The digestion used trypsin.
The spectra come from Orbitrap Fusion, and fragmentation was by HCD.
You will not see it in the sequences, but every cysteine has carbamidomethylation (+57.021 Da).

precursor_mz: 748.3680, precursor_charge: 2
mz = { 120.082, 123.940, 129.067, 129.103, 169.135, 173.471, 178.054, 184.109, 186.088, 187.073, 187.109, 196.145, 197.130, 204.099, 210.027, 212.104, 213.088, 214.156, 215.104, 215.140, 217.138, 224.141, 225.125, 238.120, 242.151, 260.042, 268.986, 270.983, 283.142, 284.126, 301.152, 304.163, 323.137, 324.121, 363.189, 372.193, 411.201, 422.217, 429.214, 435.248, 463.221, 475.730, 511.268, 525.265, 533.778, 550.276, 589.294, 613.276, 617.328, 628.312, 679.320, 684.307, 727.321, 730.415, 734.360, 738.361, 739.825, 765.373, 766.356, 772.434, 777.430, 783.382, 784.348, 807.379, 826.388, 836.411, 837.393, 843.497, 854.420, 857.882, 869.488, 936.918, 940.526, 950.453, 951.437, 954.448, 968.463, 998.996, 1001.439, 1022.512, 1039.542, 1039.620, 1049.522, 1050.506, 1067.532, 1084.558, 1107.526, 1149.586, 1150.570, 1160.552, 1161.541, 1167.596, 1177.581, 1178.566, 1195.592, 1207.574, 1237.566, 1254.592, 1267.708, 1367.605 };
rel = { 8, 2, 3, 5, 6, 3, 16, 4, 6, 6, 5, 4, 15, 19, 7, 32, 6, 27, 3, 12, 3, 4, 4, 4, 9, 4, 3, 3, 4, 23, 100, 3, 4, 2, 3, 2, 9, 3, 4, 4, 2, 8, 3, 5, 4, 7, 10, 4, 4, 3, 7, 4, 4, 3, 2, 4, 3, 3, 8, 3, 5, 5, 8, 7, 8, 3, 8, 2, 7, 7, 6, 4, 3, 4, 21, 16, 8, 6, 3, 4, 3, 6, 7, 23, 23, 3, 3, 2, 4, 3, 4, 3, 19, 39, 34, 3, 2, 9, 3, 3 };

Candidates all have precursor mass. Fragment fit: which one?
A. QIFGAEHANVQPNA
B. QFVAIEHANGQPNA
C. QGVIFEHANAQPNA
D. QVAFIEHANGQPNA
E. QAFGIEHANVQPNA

Pick A, QIFGAEHANVQPNA. Matches among the b and y ions: 12 for A, 6 for B, 7 for C, 6 for D and 9 for E.

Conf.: secure
Ions assigned: 120.082 Imm-F | 129.067 int. GA | 184.109 int. PN-CO | 186.088 y2-H2O | 187.073 y2-NH3 | 204.099 y2 | 212.104 int. PN | 214.156 a2 | 224.141 b2-H2O | 225.125 b2-NH3 | 242.151 b2 | 283.142 y3-H2O | 284.126 y3-NH3 | 301.152 y3 | 372.193 b3-NH3 | 411.201 y4-H2O | 422.217 int. HANV | 429.214 y4 | 475.730 b9-H2O^2 | 525.265 b10-H2O^2 | 589.294 b11-H2O^2 | 628.312 b6-H2O | 765.373 b7-H2O | 766.356 b7-NH3 | 783.382 b7 | 836.411 b8-H2O | 837.393 b8-NH3 | 854.420 b8 | 950.453 b9-H2O | 951.437 b9-NH3 | 968.463 b9 | 1039.542 a10 | 1049.522 b10-H2O | 1050.506 y10 | 1067.532 b10 | 1107.526 y11 | 1167.596 a11 | 1177.581 b11-H2O | 1178.566 b11-NH3 | 1195.592 b11 | 1237.566 y12-NH3 | 1254.592 y12